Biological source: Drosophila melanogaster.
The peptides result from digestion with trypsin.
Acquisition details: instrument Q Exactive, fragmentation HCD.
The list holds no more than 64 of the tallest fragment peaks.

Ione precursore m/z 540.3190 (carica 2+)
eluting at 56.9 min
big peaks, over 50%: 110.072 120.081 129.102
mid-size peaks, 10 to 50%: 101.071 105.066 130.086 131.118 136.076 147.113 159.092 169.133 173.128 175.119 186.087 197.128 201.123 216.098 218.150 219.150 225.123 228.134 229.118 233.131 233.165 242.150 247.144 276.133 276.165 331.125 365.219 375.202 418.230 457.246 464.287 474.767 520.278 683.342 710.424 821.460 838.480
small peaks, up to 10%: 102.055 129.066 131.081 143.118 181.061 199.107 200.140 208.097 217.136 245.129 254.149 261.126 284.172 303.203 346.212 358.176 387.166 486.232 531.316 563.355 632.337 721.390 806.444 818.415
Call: LQQFVVFAK (0.90)
PTMs: none
Chemical formula: C53H82N12O12
Theoretical neutral mass: 1078.6175 Da
Precursor mass error: +5.5 ppm
Bonds covered: 7 of 8
Fragment annotation: {"129.102": "y1-H2O", "120.081": "immonium F", "147.113": "y1", "201.123": "y2-NH3", "130.086": "y1-NH3", "365.219": "y3", "242.150": "b2", "101.071": "immonium Q", "464.287": "y4", "218.150": "y2", "375.202": "int. QFV", "225.123": "b2-NH3", "838.480": "y7", "710.424": "y6", "821.460": "y7-NH3", "346.212": "int. FVV", "563.355": "y5", "531.316": "precursor-H2O++", "200.140": "y2-H2O"}